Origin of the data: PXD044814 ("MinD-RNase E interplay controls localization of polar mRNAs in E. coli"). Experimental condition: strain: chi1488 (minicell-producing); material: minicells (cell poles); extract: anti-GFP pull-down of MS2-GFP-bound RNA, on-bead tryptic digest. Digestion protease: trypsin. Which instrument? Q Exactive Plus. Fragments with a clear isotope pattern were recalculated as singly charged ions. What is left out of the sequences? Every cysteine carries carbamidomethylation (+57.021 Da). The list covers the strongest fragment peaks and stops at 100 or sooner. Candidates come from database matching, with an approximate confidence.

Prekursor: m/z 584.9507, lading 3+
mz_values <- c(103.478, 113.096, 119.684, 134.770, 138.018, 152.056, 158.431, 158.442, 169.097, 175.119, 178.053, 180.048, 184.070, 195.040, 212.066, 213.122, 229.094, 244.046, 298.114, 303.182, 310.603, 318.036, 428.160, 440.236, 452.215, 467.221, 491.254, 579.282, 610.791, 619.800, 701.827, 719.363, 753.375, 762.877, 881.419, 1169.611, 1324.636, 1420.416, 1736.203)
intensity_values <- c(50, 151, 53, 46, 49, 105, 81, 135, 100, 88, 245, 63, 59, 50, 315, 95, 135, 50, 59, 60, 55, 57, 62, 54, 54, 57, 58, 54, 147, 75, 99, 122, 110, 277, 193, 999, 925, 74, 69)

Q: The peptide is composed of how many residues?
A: Residue count: 15.

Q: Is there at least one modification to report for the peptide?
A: The answer is no.

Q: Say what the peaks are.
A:
- y1 +R, 175.119
- y3 +HQ, 440.236
- y6 +NAQ, 753.375
- y11, 1324.636
- y12(2+) +L, 719.363
- y13(2+) +S, 762.877
- b2 +NN, 229.094
- y10-NH3(2+), 610.791
- b2-NH3, 212.066
- b3-H2O, 298.114

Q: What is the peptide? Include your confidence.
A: NNSLSQEVQNAQHQR, probability 0.99

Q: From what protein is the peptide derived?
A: Cell division protein ZapB (zapB, P0AF38), residues 36 to 50.